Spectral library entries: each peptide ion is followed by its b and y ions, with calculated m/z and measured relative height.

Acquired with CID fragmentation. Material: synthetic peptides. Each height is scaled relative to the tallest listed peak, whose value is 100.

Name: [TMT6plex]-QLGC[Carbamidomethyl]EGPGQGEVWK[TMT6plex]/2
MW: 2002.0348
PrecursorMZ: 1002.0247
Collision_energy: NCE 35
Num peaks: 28
358.23 30 b(1)
376.28 31 y(1)
471.31 20 b(2)
528.33 16 b(3)
562.36 51 y(2)
565.31 2 y(8)(2+)
661.42 45 y(3)
688.36 23 b(4)
790.47 15 y(4)
817.41 92 b(5)
823.41 3 y(13)(2+)
847.49 52 y(5)
874.43 53 b(6)
971.48 6 b(7)
975.55 11 y(6)
1028.50 11 b(8)
1032.57 10 y(7)
1129.62 51 y(8)
1156.56 38 b(9)
1186.64 100 y(9)
1213.58 9 b(10)
1315.68 17 y(10)
1342.63 41 b(11)
1441.69 37 b(12)
1475.72 11 y(11)
1532.74 34 y(12)
1627.77 23 b(13)
1645.82 30 y(13)

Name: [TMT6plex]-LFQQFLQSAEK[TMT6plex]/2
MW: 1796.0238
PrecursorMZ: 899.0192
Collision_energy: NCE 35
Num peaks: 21
343.25 47 b(1)
376.28 67 y(1)
490.32 34 b(2)
505.32 41 y(2)
576.36 40 y(3)
590.33 13 y(8)(2+)
618.38 61 b(3)
663.39 100 y(4)
727.90 3 y(10)(2+)
746.44 99 b(4)
791.45 50 y(5)
904.53 21 y(6)
1006.59 66 b(6)
1051.60 84 y(7)
1134.65 69 b(7)
1179.66 43 y(8)
1221.68 26 b(8)
1292.72 21 b(9)
1307.72 31 y(9)
1421.76 44 b(10)
1454.78 56 y(10)

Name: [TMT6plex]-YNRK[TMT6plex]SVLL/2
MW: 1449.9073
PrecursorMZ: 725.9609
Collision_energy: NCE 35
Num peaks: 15
393.23 20 b(1)
394.78 4 y(5)(2+)
472.83 3 y(6)(2+)
507.28 5 b(2)
510.82 11 b(4)(2+)
529.85 9 y(7)(2+)
554.34 25 b(5)(2+)
603.87 86 b(6)(2+)
660.41 100 b(7)(2+)
663.38 9 b(3)
788.54 14 y(5)
944.65 5 y(6)
1058.69 22 y(7)
1107.67 2 b(5)
1206.74 3 b(6)

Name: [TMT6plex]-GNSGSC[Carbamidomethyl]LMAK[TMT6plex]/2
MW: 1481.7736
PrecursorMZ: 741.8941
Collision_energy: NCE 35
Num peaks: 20
287.19 9 b(1)
376.28 54 y(1)
401.23 10 b(2)
447.31 41 y(2)
488.27 13 b(3)
541.78 2 y(8)(2+)
545.29 14 b(4)
578.35 37 y(3)
598.80 11 y(9)(2+)
632.32 17 b(5)
691.44 100 y(4)
792.35 23 b(6)
851.47 23 y(5)
905.43 24 b(7)
938.50 13 y(6)
995.52 18 y(7)
1036.48 60 b(8)
1082.55 13 y(8)
1107.51 33 b(9)
1196.60 10 y(9)

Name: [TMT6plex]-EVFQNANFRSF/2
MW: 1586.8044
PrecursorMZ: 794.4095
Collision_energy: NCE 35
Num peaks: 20
253.12 2 y(2)
359.21 49 b(1)
409.22 6 y(3)
458.28 44 b(2)
556.29 10 y(4)
565.77 1 y(9)(2+)
605.35 35 b(3)
668.35 100 b(9)(2+)
670.33 14 y(5)
711.87 26 b(10)(2+)
733.41 36 b(4)
741.37 17 y(6)
847.45 29 b(5)
855.41 26 y(7)
918.49 32 b(6)
983.47 32 y(8)
1032.53 34 b(7)
1130.54 63 y(9)
1179.60 16 b(8)
1229.61 54 y(10)

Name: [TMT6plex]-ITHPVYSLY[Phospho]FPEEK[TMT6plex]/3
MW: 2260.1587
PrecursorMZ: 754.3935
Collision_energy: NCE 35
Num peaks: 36
339.71 1 b(4)(2+)
343.25 2 b(1)
366.21 5 y(4)(2+)
376.28 12 y(1)
389.24 15 b(5)(2+)
439.74 5 y(5)(2+)
444.30 8 b(2)
470.78 20 b(6)(2+)
505.32 37 y(2)
514.29 11 b(7)(2+)
561.26 2 y(6)(2+)
570.83 7 b(8)(2+)
581.36 25 b(3)
617.80 2 y(7)(2+)
634.36 5 y(3)
661.32 2 y(8)(2+)
678.41 4 b(4)
692.35 100 b(9)(2+)
731.41 70 y(4)
742.85 12 y(9)(2+)
765.88 18 b(10)(2+)
777.48 14 b(5)
814.41 2 b(11)(2+)
840.91 10 y(11)(2+)
878.48 35 y(5)
940.55 11 b(6)
943.45 6 b(13)(2+)
959.96 1 y(13)(2+)
1027.58 2 b(7)
1121.51 18 y(6)
1140.66 1 b(8)
1234.60 5 y(7)
1321.63 6 y(8)
1383.69 3 b(9)
1484.69 3 y(9)
1530.76 2 b(10)